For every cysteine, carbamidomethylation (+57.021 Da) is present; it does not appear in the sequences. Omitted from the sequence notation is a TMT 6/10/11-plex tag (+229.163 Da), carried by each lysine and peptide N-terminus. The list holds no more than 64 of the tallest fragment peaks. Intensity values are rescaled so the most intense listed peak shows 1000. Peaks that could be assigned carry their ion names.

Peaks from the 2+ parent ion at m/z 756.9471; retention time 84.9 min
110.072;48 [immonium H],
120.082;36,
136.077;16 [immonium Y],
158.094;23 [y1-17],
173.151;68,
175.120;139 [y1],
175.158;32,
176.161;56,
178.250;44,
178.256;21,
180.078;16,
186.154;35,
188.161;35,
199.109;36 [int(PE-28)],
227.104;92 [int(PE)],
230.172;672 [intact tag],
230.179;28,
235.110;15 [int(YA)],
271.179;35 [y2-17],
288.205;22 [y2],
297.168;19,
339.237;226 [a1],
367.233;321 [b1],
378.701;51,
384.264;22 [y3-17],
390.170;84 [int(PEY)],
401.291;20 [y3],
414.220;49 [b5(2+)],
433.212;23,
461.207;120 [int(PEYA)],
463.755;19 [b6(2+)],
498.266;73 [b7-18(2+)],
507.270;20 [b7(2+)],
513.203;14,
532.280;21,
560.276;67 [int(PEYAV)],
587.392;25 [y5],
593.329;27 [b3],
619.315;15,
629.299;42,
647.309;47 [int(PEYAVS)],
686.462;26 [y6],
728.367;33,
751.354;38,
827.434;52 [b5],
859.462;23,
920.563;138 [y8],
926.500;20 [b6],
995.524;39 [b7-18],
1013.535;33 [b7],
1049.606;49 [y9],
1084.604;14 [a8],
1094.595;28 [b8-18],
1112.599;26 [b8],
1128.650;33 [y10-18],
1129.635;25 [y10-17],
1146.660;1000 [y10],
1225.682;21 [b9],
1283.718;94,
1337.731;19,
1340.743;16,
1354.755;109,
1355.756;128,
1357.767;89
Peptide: HPEYAVSVLLR (high)
Monoisotopic mass: 1511.8663 Da; Bonds covered: 9 of 10; Order not shown by the fragments: Y4-A5

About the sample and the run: The sample under study is from Desulfitobacterium hafniense DCB-2. Conditions of this sample: strain: DCB-2; material: cells; extract: OFF-Gel peptide fraction; fraction: 09. Digest: trypsin. Precursors were fragmented using HCD; instrument: Orbitrap Fusion Lumos.